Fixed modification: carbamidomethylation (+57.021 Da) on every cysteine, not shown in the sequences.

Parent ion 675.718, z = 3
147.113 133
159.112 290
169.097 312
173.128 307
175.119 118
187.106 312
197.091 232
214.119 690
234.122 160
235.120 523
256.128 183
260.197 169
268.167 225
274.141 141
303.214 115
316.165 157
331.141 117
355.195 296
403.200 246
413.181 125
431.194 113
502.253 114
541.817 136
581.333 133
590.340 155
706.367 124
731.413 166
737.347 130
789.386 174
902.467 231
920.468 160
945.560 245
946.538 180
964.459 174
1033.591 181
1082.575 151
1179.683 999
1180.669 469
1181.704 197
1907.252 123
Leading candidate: VNFSVSVIPHTLEQTILK
Conf.: probable
Close rivals: none
Modified residues: none | Monoisotopic mass: 2024.1306 Da | Matched intensity: 38% | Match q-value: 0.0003 | Source protein: Riboflavin synthase (ribE, A0A0H2UN48) | Observed mass: 2024.132 Da | Order not fixed by the main ion series: V1-N2, F3-I8, T11-I16
Peaks accounted for:
147.113 133 y1
159.112 290 none
169.097 312 none
173.128 307 none
175.119 118 none
187.106 312 none
197.091 232 b2-NH3
214.119 690 b2
234.122 160 none
235.120 523 none
256.128 183 int(SVS-H2O)
260.197 169 y2
268.167 225 none
274.141 141 int(SVS)
303.214 115 none
316.165 157 none
331.141 117 none
355.195 296 none
403.200 246 none
413.181 125 none
431.194 113 b4-NH3
502.253 114 none
541.817 136 y9++
581.333 133 y10-H2O++
590.340 155 y10++
706.367 124 none
731.413 166 y13-NH3++
737.347 130 none
789.386 174 none
902.467 231 none
920.468 160 none
945.560 245 y8
946.538 180 none
964.459 174 none
1033.591 181 none
1082.575 151 none
1179.683 999 y10
1180.669 469 none
1181.704 197 none
1907.252 123 none

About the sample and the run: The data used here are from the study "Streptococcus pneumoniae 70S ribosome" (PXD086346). This sample is of Streptococcus pneumoniae TIGR4 origin. Sample conditions: strain: TIGR4; material: purified 70S ribosome; extract: in-gel trypsin digest, three gel slices. Proteolysis was carried out with trypsin. MS/MS acquired on Q Exactive HF.